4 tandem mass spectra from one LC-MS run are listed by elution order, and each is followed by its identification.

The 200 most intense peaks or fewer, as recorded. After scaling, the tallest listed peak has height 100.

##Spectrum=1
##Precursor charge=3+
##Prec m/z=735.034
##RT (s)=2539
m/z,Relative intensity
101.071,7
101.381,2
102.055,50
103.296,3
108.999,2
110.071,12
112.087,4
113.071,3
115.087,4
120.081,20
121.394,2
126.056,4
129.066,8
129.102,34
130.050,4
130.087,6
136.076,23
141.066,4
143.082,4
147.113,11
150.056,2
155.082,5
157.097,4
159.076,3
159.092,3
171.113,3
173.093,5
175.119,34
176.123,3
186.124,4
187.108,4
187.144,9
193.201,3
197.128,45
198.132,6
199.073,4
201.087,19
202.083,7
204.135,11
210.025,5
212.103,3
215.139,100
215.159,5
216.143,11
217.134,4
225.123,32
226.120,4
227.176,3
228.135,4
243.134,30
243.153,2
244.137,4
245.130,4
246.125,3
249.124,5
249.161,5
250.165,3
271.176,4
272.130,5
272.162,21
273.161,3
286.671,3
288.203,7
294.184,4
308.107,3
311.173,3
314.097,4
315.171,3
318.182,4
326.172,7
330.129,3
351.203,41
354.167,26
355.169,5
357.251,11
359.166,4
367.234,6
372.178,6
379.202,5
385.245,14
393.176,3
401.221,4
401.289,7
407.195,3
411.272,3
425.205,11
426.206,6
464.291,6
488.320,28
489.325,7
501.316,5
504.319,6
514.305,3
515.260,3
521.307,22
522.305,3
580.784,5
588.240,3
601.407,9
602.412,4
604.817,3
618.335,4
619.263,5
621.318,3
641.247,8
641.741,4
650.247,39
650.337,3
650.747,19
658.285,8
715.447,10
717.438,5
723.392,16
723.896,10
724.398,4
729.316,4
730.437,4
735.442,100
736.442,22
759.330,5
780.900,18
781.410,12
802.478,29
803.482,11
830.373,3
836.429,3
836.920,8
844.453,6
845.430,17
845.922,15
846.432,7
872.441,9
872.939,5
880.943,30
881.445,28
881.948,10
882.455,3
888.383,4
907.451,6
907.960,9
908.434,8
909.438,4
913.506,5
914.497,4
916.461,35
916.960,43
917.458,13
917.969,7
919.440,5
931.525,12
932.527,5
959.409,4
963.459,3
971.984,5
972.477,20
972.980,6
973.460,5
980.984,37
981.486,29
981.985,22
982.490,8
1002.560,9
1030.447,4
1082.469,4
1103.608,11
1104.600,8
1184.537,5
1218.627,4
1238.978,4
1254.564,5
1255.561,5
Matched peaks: 175.119 -> y1, 288.203 -> y2, 401.289 -> y3, 715.447 -> y6, 802.478 -> y7, 931.525 -> y8, 1002.560 -> y9, 1103.608 -> y10, 1218.627 -> y11, 723.392 -> y13^2, 780.900 -> y14^2, 845.430 -> y15^2, 880.943 -> y16^2, 916.461 -> y17^2, 980.984 -> y18^2, 243.134 -> b2, 372.178 -> b3, 271.176 -> y2-NH3, 913.506 -> y8-H2O, 914.497 -> y8-NH3, 836.429 -> y15-H2O^2, 836.920 -> y15-NH3^2, 872.441 -> y16-NH3^2, 907.451 -> y17-H2O^2, 907.960 -> y17-NH3^2, 971.984 -> y18-H2O^2, 972.477 -> y18-NH3^2, 225.123 -> b2-H2O, 354.167 -> b3-H2O, 425.205 -> b4-H2O, 1082.469 -> b10-H2O, 1254.564 -> b12-H2O, 102.055 -> a1, 215.139 -> a2, 115.087 -> internal-AA-CO, 143.082 -> internal-AA, 155.082 -> internal-TA-H2O, 173.093 -> internal-TA, 201.087 -> internal-EA, 227.176 -> internal-II, 228.135 -> internal-LN, 112.087 -> imm R-NH3, 176.123 -> y1 isotope, 216.143 -> a2 isotope, 244.137 -> b2 isotope, 355.169 -> b3-H2O isotope, 426.206 -> b4-H2O isotope, 723.896 -> y13^2 isotope, 724.398 -> y13^2 2nd isotope, 803.482 -> y7 isotope, 872.939 -> y16-NH3^2 isotope, 881.445 -> y16^2 isotope, 881.948 -> y16^2 2nd isotope, 882.455 -> y16^2 3rd isotope, 916.960 -> y17^2 isotope, 917.458 -> y17^2 2nd isotope, 932.527 -> y8 isotope, 972.980 -> y18-NH3^2 isotope, 981.486 -> y18^2 isotope, 981.985 -> y18^2 2nd isotope, 982.490 -> y18^2 3rd isotope, 1255.561 -> b12-H2O isotope
Best match: ELEAAEDRADTAESSLNIIR (near certain, 99%)
Theoretical neutral mass: 2202.0764 Da
Neutral mass: 2202.080 Da
Residues the ladder does not order: E1-L2, R8-A9, S15-N17

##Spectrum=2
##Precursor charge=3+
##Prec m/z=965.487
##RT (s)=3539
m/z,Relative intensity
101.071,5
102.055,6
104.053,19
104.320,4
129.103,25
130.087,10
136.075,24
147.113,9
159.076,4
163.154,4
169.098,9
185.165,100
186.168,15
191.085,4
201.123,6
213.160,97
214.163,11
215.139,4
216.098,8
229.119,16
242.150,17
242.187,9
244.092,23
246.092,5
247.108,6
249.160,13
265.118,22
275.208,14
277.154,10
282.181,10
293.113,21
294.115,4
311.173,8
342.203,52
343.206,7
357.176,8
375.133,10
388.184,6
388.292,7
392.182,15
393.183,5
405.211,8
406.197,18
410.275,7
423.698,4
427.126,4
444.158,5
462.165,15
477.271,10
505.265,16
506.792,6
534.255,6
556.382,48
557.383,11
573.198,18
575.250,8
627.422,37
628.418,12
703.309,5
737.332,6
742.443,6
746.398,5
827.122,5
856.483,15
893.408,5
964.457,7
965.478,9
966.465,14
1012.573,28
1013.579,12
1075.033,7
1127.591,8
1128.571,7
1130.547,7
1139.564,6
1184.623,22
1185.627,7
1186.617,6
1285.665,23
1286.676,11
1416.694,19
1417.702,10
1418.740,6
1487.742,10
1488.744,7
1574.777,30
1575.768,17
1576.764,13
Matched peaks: 147.113 -> y1, 275.208 -> y2, 388.292 -> y3, 556.382 -> y5, 627.422 -> y6, 742.443 -> y7, 856.483 -> y8, 1012.573 -> y10, 506.792 -> y10^2, 1127.591 -> y11, 1184.623 -> y12, 1285.665 -> y13, 1416.694 -> y14, 1487.742 -> y15, 1574.777 -> y16, 213.160 -> b2, 342.203 -> b3, 129.103 -> y1-H2O, 130.087 -> y1-NH3, 185.165 -> a2, 965.478 -> precursor^3, 159.076 -> internal-SA, 169.098 -> internal-AP, 201.123 -> internal-IS, 216.098 -> internal-QS, 229.119 -> internal-VE, 242.150 -> internal-LQ, 242.187 -> internal-LK, 244.092 -> internal-NE, 282.181 -> internal-PAL, 357.176 -> internal-NEI, 410.275 -> internal-PALK, 101.071 -> imm Q, 102.055 -> imm E, 104.053 -> imm M, 186.168 -> a2 isotope, 214.163 -> b2 isotope, 343.206 -> b3 isotope, 557.383 -> y5 isotope, 1013.579 -> y10 isotope, 1185.627 -> y12 isotope, 1286.676 -> y13 isotope, 1417.702 -> y14 isotope, 1488.744 -> y15 isotope, 1575.768 -> y16 isotope, 1576.764 -> y16 2nd isotope
Best match: IVEFLQSM[+15.9949]NEISAMTGDGVNDAPALKK (near certain, 99%)
Theoretical neutral mass: 2893.4201 Da
Neutral mass: 2893.439 Da
Residues the ladder does not order: I1-V2, F4-I11, G18-V19, P23-A24

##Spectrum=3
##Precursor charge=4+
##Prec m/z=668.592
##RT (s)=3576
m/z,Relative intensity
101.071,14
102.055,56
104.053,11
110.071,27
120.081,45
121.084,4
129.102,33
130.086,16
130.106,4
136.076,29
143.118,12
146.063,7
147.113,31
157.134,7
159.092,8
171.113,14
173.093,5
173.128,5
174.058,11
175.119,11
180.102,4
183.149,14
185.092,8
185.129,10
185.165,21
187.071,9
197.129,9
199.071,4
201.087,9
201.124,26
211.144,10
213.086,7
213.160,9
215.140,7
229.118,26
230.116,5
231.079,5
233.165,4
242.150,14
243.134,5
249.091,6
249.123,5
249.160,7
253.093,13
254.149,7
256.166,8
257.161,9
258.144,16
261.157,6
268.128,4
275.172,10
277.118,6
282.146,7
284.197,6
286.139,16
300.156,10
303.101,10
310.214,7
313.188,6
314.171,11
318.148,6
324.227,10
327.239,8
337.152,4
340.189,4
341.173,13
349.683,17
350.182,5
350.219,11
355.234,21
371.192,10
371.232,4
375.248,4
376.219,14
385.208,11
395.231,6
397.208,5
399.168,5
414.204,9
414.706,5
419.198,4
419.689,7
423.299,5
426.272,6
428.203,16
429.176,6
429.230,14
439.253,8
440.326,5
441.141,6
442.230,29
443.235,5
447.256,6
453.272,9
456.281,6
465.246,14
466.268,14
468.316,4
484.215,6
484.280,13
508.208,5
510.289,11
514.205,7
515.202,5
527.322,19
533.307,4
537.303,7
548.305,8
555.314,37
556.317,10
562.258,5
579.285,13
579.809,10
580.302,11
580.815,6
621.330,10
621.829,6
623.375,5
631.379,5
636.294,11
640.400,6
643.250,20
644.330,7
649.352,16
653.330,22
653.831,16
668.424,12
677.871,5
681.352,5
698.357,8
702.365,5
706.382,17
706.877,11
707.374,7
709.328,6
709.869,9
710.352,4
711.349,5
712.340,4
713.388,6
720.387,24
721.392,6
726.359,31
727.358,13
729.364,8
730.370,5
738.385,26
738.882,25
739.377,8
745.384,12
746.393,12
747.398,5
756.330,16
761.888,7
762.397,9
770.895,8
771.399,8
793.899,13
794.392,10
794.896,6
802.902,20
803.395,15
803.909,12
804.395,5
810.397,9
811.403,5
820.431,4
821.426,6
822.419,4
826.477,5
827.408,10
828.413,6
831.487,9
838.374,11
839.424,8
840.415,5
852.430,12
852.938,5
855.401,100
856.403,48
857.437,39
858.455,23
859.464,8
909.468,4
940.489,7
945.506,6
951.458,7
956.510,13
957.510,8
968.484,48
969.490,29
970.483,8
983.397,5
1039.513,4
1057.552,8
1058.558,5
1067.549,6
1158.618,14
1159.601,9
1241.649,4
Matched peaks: 147.113 -> y1, 275.172 -> y2, 376.219 -> y3, 447.256 -> y4, 548.305 -> y5, 649.352 -> y6, 720.387 -> y7, 429.230 -> y8^2, 956.510 -> y9, 1158.618 -> y11, 579.809 -> y11^2, 653.330 -> y12^2, 709.869 -> y13^2, 738.385 -> y14^2, 802.902 -> y15^2, 852.430 -> y16^2, 698.357 -> y19^3, 213.160 -> b2, 350.219 -> b3, 465.246 -> b4, 579.285 -> b5, 726.359 -> b6, 855.401 -> b7, 428.203 -> b7^2, 968.484 -> b8, 1067.549 -> b9, 129.102 -> y1-H2O, 130.086 -> y1-NH3, 257.161 -> y2-H2O, 258.144 -> y2-NH3, 180.102 -> y3-NH3^2, 840.415 -> y8-NH3, 1241.649 -> y12-CH4SO, 621.330 -> y12-CH4SO^2, 677.871 -> y13-CH4SO^2, 706.382 -> y14-CH4SO^2, 793.899 -> y15-H2O^2, 820.431 -> y16-CH4SO^2, 562.258 -> b5-NH3, 709.328 -> b6-NH3, 838.374 -> b7-NH3, 419.198 -> b7-H2O^2, 419.689 -> b7-NH3^2, 951.458 -> b8-NH3, 185.165 -> a2, 827.408 -> a7, 940.489 -> a8, 143.118 -> internal-GL-CO, 171.113 -> internal-GL, 173.093 -> internal-AT, 173.128 -> internal-TV-CO, 187.071 -> internal-EG, 201.124 -> internal-TV, 215.140 -> internal-EI-CO, 229.118 -> internal-VE, 230.116 -> internal-TQ, 231.079 -> internal-M[+15.9949]T-H2O, 243.134 -> internal-EI, 249.091 -> internal-M[+15.9949]T, 249.123 -> internal-FE-CO, 253.093 -> internal-HD, 268.128 -> internal-VEG-H2O, 277.118 -> internal-FE, 282.146 -> internal-EGL-H2O, 286.139 -> internal-VEG, 300.156 -> internal-EGL, 318.148 -> internal-GLM[+15.9949], 514.205 -> internal-HDNF, 101.071 -> imm Q, 102.055 -> imm E, 104.053 -> imm M, 110.071 -> imm H, 120.081 -> imm F, 121.084 -> imm F isotope, 130.106 -> y1-H2O isotope, 621.829 -> y12-CH4SO^2 isotope, 653.831 -> y12^2 isotope, 706.877 -> y14-CH4SO^2 isotope, 707.374 -> y14-CH4SO^2 2nd isotope, 721.392 -> y7 isotope, 727.358 -> b6 isotope, 738.882 -> y14^2 isotope, 739.377 -> y14^2 2nd isotope, 828.413 -> a7 isotope, 852.938 -> y16^2 isotope, 856.403 -> b7 isotope, 957.510 -> y9 isotope, 969.490 -> b8 isotope
Best match: VIHDNFEIVEGLM[+15.9949]TTVHATTATQK (near certain, 99%)
Theoretical neutral mass: 2670.3323 Da
Neutral mass: 2670.339 Da
Residues the ladder does not order: V1-I2

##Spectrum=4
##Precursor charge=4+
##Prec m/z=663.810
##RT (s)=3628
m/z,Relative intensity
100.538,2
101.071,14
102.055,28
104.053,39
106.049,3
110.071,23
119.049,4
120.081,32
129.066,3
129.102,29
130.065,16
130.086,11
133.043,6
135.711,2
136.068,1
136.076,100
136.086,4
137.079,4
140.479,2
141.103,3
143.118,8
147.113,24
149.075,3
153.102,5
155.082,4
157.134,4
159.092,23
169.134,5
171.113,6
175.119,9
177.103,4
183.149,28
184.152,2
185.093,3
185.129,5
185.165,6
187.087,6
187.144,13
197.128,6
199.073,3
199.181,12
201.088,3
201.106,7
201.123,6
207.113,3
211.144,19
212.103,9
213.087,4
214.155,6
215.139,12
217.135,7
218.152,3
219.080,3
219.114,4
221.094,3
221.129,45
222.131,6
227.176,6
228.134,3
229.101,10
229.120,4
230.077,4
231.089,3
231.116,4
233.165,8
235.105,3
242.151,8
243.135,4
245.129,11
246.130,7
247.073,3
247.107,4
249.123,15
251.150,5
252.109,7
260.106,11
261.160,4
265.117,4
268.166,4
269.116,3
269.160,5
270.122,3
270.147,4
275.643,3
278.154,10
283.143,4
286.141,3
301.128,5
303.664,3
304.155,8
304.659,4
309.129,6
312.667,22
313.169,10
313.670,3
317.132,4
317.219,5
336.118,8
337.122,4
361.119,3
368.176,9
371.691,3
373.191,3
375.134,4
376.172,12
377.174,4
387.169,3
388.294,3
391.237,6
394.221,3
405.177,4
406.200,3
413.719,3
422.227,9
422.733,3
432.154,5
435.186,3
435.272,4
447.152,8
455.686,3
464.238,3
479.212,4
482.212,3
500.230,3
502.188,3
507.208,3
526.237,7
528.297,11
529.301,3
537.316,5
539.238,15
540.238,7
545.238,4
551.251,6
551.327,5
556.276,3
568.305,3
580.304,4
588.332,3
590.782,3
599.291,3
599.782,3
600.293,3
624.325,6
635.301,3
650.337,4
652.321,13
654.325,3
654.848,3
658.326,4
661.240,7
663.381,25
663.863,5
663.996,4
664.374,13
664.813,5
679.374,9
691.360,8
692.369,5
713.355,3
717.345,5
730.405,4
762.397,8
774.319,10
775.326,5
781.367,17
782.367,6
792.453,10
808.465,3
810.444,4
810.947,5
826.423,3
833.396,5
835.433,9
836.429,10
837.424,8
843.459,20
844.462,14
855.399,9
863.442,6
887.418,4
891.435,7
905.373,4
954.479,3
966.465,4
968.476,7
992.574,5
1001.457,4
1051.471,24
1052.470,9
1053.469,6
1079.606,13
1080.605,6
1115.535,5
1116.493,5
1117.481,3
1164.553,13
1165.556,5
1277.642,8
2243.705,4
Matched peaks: 147.113 -> y1, 278.154 -> y2, 391.237 -> y3, 528.297 -> y4, 691.360 -> y5, 762.397 -> y6, 891.435 -> y7, 1051.471 -> y8, 526.237 -> y8^2, 1164.553 -> y9, 1277.642 -> y10, 231.116 -> b2, 368.176 -> b3, 539.238 -> b5, 270.122 -> b5^2, 652.321 -> b6, 781.367 -> b7, 1001.457 -> b9, 129.102 -> y1-H2O, 130.086 -> y1-NH3, 373.191 -> y6-NH3^2, 635.301 -> b6-NH3, 624.325 -> a6, 309.129 -> internal-HNG, 336.118 -> internal-YGD, 361.119 -> internal-C[+57.0215]EA, 375.134 -> internal-DMQ, 406.200 -> internal-IEY, 432.154 -> internal-GDMQ, 101.071 -> imm Q, 102.055 -> imm E, 104.053 -> imm M, 110.071 -> imm H, 133.043 -> imm C(cam), 136.076 -> imm Y, 137.079 -> imm Y isotope, 337.122 -> internal-YGD isotope, 529.301 -> y4 isotope, 540.238 -> b5 isotope, 692.369 -> y5 isotope, 782.367 -> b7 isotope, 1052.470 -> y8 isotope, 1053.469 -> y8 2nd isotope, 1165.556 -> y9 isotope
Best match: MVHNGIEYGDMQLIC[+57.0215]EAYHIMK (near certain, 99%)
Theoretical neutral mass: 2651.2005 Da
Neutral mass: 2651.211 Da
Residues the ladder does not order: M1-V2, N4-G5, Y8-G9, D10-Q12

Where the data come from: Cleavage enzyme: trypsin. The instrument in this experiment was Q Exactive Plus; ions were fragmented by HCD.